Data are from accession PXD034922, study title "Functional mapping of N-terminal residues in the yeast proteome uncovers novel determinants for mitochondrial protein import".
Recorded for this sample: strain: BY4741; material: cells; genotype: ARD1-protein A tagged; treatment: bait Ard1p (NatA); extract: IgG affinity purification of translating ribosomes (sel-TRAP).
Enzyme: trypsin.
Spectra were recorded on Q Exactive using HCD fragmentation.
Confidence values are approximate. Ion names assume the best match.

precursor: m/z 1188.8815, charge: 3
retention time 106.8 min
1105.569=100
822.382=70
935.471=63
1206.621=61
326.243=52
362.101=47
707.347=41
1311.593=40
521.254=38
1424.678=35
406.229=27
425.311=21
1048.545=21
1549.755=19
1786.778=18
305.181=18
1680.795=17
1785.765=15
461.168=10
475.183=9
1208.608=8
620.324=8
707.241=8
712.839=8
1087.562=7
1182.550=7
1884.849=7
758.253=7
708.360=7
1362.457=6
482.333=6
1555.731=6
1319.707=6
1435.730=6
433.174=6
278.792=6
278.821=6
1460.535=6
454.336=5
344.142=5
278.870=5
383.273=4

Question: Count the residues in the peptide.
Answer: Length: 33 residues.

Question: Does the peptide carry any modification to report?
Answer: Nope.

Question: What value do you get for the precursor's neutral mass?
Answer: Computed: 3563.623 Da. Method: (m/z − 1.00728) × 3.

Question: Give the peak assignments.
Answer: 305.181 = y3 +TGK, 406.229 = y4 +T, 521.254 = y5 +D, 620.324 = y6 +V, 822.382 = y8 +DS, 935.471 = y9 +L, 1048.545 = y10 +L, 1105.569 = y11 +G, 1206.621 = y12 +T, 1319.707 = y13 +L, 1549.755 = y15 +DD, 1680.795 = y16 +M, 326.243 = b3 +LLV, 425.311 = b4 +V, 482.333 = b5 +G, 1182.550 = b11, 1311.593 = b12 +E, 1424.678 = b13 +L, 1555.731 = b14 +M, 1785.765 = b16 +DD, 1884.849 = b17 +V, 1087.562 = y11-18, 454.336 = a5, 344.142 = DDL internal, 362.101 = MDD internal, 461.168 = MDDV internal, 475.183 = LMDD internal, 1786.778 = b16 isotope

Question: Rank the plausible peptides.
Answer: LLVVGPEDDEDELMDDVMDDLTGLLDSVDTTGK - confident, 99%

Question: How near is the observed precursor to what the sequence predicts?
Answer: Theoretical m/z 1188.8830; mass error -1.2 ppm.

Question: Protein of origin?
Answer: Eukaryotic translation initiation factor 5B (FUN12, P39730), residues 721 to 753.

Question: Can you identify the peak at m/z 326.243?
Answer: m/z 326.243 is identified as b3, representing the first 3 residues (LLV), charge 1+.